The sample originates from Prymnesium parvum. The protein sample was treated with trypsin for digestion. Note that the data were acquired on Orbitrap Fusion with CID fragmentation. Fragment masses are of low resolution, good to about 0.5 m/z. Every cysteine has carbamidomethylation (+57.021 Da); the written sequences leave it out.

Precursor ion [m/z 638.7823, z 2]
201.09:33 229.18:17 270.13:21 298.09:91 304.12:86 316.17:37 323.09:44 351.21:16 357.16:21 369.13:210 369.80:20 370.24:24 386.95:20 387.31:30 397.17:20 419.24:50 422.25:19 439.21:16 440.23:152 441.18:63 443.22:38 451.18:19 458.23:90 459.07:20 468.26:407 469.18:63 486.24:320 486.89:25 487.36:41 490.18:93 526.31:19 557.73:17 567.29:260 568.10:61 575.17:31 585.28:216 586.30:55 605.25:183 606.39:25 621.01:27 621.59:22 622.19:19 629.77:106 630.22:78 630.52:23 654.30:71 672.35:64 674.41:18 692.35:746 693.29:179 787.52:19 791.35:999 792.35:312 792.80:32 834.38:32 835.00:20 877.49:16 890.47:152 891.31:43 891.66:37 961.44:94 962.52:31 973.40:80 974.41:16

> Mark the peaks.
304.12  y2
419.24  y3
490.18  y4
605.25  y5
692.35  y6
791.35  y7
890.47  y8
961.44  y9
316.17  b3
486.24  b5
585.28  b6
672.35  b7
973.40  b10
298.09  b3-H2O
369.13  b4-H2O
468.26  b5-H2O
567.29  b6-H2O
654.30  b7-H2O
458.23  a5
629.77  parent-H2O(2+)
568.10  b6-H2O iso1
586.30  b6 iso1
606.39  y5 iso1
693.29  y6 iso1
792.35  y7 iso1
891.31  y8 iso1
962.52  y9 iso1
974.41  b10 iso1

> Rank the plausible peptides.
EGEAVVSDADER
How sure: 0.99
Not ruled out: nothing close

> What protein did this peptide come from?
(S)-ureidoglycine aminohydrolase cupin domain-containing protein (AB1Y20_018949, A0AB34JTL8), residues 81 to 92.